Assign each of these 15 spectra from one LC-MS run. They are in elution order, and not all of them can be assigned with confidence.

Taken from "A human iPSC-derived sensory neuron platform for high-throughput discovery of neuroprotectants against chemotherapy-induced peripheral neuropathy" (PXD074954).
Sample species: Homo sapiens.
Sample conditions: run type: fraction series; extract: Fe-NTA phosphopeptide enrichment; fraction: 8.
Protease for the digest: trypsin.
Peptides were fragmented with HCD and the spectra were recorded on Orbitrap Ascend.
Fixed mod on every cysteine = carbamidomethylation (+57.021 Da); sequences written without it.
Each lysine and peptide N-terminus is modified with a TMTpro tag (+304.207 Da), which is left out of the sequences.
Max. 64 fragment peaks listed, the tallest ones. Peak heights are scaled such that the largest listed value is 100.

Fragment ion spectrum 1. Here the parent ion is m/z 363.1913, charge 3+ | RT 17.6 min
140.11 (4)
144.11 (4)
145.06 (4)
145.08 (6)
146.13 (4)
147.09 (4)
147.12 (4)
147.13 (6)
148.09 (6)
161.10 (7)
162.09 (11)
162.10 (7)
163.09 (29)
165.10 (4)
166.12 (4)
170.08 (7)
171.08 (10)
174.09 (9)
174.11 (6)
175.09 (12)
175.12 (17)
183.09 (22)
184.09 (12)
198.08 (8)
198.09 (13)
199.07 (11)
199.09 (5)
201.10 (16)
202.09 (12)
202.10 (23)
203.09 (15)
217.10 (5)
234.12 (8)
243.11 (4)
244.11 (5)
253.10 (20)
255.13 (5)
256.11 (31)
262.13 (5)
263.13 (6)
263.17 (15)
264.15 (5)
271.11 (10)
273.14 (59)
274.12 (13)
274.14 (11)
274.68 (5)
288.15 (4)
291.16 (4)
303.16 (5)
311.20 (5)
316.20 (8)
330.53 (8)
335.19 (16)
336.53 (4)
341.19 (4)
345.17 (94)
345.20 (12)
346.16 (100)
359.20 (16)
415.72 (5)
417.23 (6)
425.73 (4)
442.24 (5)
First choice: unidentified

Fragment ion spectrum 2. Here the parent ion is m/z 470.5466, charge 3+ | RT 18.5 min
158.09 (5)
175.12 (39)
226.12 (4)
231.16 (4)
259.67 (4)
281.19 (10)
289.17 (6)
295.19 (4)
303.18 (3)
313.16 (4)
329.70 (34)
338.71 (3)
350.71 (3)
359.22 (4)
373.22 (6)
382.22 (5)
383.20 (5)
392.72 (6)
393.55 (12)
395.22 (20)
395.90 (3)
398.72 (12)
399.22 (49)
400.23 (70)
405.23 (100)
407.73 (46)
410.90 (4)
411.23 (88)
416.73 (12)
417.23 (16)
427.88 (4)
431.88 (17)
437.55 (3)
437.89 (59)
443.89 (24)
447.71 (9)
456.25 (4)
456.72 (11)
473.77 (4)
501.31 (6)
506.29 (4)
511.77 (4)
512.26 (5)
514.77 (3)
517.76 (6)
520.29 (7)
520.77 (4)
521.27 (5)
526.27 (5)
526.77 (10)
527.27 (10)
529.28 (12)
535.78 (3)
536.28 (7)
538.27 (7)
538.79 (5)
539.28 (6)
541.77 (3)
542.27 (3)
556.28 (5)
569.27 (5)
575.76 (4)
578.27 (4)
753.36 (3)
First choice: RGAS[+79.9663]SS[+79.9663]PQR
Estimated probability: 95%
Matched intensity: 31%
Organism: Homo sapiens
Identified fragments:
158.09,y1-NH3+
175.12,y1+
231.16,b1++
259.67,b2++
295.19,b3++
303.18,y2+
329.70,b4-H3PO4++
373.22,b5-H3PO4++
382.22,y3-H2O+
383.20,y3-NH3+
400.23,y3+
437.89,p-H3PO4+++
456.72,b6-H3PO4++
501.31,b2-NH3+
556.28,y5-H3PO4+
569.27,b8-H3PO4++

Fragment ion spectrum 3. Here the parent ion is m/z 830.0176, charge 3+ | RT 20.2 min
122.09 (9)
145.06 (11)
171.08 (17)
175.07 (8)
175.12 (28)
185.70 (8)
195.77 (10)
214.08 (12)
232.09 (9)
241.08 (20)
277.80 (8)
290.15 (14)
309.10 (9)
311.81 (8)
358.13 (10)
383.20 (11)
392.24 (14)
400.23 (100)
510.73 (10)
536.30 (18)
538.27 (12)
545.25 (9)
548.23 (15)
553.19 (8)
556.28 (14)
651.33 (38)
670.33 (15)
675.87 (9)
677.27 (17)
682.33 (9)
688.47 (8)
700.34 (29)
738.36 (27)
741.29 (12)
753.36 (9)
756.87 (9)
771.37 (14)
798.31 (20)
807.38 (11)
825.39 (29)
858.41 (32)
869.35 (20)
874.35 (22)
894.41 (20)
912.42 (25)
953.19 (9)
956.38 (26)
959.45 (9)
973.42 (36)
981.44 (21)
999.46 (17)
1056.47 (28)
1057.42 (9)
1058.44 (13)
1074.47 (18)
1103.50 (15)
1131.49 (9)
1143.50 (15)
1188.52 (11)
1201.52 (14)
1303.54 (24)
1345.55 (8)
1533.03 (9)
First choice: unknown

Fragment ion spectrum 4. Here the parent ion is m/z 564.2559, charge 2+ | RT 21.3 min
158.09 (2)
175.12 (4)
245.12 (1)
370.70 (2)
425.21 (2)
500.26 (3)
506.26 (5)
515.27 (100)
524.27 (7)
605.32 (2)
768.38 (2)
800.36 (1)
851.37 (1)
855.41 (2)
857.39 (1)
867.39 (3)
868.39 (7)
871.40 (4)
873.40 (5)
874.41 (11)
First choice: S[+79.9663]SGSYSR
Estimated probability: 15%
Close rivals: SS[+79.9663]GSYSR (confidence 10%); SSGS[+79.9663]YSR (confidence 10%); another sequence or form (confidence 65%)
Identified fragments (top candidate):
158.09,y1-NH3+
175.12,y1+
245.12,y2-NH3+
425.21,y3+
515.27,p-H3PO4++
605.32,b4-H3PO4+
768.38,b5-H3PO4+
855.41,b6-H3PO4+

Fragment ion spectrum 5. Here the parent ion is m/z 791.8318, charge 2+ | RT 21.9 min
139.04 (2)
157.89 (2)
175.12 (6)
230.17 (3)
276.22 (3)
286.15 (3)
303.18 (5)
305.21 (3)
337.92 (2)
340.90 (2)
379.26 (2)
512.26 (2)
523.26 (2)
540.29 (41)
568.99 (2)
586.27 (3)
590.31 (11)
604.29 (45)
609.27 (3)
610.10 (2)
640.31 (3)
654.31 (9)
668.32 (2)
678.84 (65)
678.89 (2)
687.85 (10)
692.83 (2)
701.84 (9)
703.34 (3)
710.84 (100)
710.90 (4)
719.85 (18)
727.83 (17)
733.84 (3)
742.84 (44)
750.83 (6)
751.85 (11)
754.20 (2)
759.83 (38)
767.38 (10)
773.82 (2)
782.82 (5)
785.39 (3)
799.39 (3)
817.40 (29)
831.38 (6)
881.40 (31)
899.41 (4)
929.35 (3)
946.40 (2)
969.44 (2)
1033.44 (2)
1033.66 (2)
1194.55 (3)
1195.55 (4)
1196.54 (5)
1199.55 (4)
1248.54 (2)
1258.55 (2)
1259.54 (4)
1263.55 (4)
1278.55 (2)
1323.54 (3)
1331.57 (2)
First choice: M[+15.9949]SDTGS[+79.9663]PGM[+15.9949]QR
Estimated probability: 95%
Close rivals: M[+15.9949]SDT[+79.9663]GSPGM[+15.9949]QR (confidence 5%)
Matched intensity: 40%
Organism: Homo sapiens
Identified fragments (top candidate):
175.12,y1+
286.15,y2-NH3+
303.18,y2+
305.21,intact tag
540.29,y5-CH4SO+
590.31,b3-CH4SO+
604.29,y5+
654.31,b3+
742.84,p-H3PO4++
759.83,p-CH4SO++
782.82,p-H2O++
831.38,y8-H3PO4+
881.40,b6-H3PO4+
929.35,y8+
946.40,y9-H3PO4+
1033.44,y10-H3PO4+

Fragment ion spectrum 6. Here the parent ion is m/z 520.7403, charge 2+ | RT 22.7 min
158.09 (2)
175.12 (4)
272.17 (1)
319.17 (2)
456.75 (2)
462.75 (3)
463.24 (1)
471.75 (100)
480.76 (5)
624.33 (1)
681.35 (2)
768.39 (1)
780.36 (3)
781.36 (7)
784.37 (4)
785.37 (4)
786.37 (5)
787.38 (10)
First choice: no reliable match

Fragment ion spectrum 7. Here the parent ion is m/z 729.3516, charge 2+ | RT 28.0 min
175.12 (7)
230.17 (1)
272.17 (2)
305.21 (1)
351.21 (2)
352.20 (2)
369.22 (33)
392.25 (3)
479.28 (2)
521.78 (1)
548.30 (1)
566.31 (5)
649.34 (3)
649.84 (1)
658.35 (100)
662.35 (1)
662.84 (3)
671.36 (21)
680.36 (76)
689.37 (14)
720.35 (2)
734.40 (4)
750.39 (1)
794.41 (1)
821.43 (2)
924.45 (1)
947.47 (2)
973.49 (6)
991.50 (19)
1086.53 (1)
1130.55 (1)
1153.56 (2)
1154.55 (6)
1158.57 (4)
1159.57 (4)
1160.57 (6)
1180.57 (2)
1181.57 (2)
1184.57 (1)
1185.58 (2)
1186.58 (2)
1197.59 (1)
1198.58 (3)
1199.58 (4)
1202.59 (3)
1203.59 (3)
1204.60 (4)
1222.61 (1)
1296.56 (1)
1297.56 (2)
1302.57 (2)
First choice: SSSPASTS[+79.9663]PPR
Estimated probability: 90%
Close rivals: SSSPAST[+79.9663]SPPR (confidence 5%)
Matched intensity: 43%
Organism: Homo sapiens
Identified fragments (top candidate):
175.12,y1+
272.17,y2+
305.21,intact tag
351.21,y3-H2O+
352.20,y3-NH3+
369.22,y3+
392.25,b1+
479.28,b2+
548.30,b3-H2O+
566.31,b3+
680.36,p-H3PO4++
720.35,p-H2O++
734.40,b5+
794.41,y8-H3PO4+
821.43,b6+
991.50,b8-H3PO4+

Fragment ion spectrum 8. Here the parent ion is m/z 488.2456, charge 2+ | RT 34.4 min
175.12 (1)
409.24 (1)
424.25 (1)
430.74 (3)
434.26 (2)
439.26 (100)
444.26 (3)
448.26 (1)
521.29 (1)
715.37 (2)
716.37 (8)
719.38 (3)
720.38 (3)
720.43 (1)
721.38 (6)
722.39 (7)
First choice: not identified

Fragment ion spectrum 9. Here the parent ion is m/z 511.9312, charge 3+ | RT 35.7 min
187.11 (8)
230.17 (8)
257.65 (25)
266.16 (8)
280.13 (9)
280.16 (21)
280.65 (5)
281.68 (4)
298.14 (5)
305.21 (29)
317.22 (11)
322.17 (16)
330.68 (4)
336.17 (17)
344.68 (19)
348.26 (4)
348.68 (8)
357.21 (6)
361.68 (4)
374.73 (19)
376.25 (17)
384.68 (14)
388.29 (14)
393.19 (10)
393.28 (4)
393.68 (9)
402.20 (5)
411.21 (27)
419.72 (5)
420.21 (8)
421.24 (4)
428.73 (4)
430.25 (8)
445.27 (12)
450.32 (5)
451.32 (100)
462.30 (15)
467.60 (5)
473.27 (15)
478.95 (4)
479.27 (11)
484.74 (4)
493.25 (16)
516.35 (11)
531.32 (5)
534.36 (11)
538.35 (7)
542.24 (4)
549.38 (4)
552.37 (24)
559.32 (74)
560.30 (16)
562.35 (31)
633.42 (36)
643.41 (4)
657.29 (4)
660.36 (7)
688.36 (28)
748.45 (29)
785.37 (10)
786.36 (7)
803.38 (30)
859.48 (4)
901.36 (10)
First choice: no peptide assigned

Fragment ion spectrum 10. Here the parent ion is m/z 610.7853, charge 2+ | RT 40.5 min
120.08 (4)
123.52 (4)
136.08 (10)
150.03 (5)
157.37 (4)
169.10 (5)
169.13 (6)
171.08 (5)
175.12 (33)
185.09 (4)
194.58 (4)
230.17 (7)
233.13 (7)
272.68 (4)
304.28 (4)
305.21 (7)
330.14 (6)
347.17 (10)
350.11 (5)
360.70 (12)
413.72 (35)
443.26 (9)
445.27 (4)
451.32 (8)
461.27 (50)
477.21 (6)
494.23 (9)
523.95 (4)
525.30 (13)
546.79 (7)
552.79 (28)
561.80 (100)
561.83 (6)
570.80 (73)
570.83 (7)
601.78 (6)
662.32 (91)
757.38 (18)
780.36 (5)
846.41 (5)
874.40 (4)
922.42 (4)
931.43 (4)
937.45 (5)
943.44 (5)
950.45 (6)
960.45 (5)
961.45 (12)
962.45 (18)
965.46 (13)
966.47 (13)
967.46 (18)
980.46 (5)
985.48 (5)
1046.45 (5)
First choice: SS[+79.9663]PAFGDR
Estimated probability: 85%
Close rivals: S[+79.9663]SPAFGDR (confidence 10%)
Matched intensity: 46%
Organism: Homo sapiens
Identified fragments (top candidate):
120.08,immonium F
169.10,int. PA
175.12,y1+
305.21,intact tag
330.14,y3-NH3+
347.17,y3+
461.27,b2-H3PO4+
477.21,y4-NH3+
494.23,y4+
561.80,p-H3PO4++
601.78,p-H2O++
662.32,y6+
846.41,a5+
874.40,b5+
931.43,b6+
1046.45,b7+

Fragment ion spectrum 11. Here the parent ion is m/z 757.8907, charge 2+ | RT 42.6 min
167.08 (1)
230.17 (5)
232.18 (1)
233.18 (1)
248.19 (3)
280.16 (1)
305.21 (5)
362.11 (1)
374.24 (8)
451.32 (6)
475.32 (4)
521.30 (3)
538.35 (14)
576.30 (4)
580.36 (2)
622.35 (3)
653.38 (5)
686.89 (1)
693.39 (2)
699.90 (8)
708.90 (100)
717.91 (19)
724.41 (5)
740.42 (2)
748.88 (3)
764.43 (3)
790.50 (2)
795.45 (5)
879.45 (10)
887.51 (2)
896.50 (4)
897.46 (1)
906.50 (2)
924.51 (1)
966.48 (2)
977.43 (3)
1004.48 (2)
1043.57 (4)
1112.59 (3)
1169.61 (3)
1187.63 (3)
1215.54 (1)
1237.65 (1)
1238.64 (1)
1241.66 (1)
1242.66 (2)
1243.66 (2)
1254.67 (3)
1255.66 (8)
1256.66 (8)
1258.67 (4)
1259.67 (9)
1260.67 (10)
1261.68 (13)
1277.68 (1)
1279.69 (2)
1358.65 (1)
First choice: S[+79.9663]FTAADSK
Estimated probability: 99%
Matched intensity: 54%
Organism: Homo sapiens
Identified fragments:
305.21,intact tag
451.32,y1+
521.30,b2-H3PO4+
538.35,y2+
622.35,b3-H3PO4+
653.38,y3+
693.39,b4-H3PO4+
708.90,p-H3PO4++
724.41,y4+
748.88,p-H2O++
764.43,b5-H3PO4+
795.45,y5+
879.45,b6-H3PO4+
896.50,y6+
966.48,b7-H3PO4+
977.43,b6+
1043.57,y7+

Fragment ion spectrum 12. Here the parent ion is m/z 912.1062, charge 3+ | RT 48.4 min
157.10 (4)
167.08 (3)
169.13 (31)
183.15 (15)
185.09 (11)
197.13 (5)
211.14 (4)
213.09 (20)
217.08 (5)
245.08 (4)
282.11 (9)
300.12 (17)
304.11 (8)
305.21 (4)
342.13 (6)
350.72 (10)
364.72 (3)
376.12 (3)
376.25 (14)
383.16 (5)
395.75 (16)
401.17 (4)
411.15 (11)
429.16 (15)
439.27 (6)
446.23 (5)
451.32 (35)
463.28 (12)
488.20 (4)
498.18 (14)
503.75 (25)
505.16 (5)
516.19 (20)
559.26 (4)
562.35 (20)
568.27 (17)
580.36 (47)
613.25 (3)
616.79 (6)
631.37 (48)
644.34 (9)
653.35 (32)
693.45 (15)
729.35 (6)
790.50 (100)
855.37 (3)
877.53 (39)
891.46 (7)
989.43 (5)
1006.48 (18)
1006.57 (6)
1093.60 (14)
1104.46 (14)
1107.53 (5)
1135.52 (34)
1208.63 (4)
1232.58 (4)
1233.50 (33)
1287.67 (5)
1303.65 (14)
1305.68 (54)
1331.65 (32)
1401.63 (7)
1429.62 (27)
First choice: none found

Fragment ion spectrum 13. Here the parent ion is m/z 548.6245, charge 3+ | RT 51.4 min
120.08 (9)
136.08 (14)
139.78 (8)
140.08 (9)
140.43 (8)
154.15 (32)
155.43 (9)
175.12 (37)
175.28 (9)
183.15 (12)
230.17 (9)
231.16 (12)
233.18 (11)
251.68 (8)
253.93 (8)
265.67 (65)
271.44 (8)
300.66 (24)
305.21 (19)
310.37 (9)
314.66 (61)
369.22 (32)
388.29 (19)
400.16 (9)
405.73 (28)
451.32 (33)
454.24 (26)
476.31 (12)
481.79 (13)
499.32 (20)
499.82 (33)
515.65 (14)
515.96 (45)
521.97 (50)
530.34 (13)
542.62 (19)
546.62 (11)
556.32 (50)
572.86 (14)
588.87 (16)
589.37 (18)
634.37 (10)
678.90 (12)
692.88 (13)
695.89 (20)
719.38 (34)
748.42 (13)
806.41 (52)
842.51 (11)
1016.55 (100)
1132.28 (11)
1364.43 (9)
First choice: RS[+79.9663]PLSYPAVNR
Estimated probability: 85%
Close rivals: another sequence or form (confidence 15%)
Matched intensity: 48%
Organism: Homo sapiens
Identified fragments:
136.08,immonium Y
175.12,y1+
231.16,b1++
265.67,b2-H3PO4++
305.21,intact tag
314.66,b2++
454.24,b5-H2O++
515.96,p-H3PO4+++
530.34,b2-H3PO4+
542.62,p-H2O+++
556.32,y5+
719.38,y6+
806.41,y7+
1016.55,y9+

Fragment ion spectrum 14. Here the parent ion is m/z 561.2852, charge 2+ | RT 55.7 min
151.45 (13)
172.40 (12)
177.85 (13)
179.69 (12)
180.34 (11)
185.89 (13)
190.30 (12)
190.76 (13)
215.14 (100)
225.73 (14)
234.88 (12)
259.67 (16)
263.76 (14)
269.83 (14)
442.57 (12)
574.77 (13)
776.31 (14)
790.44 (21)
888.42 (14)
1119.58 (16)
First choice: not identified

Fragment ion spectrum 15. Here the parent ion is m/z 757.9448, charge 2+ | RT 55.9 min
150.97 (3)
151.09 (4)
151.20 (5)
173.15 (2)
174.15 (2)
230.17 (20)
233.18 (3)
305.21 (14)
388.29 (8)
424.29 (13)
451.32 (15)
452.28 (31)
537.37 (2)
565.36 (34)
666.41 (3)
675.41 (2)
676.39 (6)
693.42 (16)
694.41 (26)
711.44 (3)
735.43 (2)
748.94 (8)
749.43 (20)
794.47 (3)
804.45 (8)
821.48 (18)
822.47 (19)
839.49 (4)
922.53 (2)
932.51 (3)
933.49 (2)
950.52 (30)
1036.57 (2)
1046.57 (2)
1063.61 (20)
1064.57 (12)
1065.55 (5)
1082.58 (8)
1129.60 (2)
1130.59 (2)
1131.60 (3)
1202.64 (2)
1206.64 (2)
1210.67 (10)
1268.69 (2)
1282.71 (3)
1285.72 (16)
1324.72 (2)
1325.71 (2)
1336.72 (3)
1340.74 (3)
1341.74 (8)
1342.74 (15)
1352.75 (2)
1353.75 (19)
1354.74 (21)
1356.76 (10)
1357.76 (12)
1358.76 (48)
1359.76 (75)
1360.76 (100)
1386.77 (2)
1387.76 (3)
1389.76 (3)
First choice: FLEQQNK
Estimated probability: 75%
Close rivals: another sequence or form (confidence 25%)
Identified fragments:
305.21,intact tag
424.29,a1+
451.32,y1+
452.28,b1+
537.37,a2+
565.36,b2+
666.41,a3+
675.41,y3-H2O+
676.39,b3-H2O+
693.42,y3+
694.41,b3+
748.94,p-H2O++
749.43,p-NH3++
794.47,a4+
804.45,b4-H2O+
821.48,y4+
822.47,b4+
922.53,a5+
932.51,b5-H2O+
933.49,b5-NH3+
950.52,b5+
1036.57,a6+
1063.61,y6+
1064.57,b6+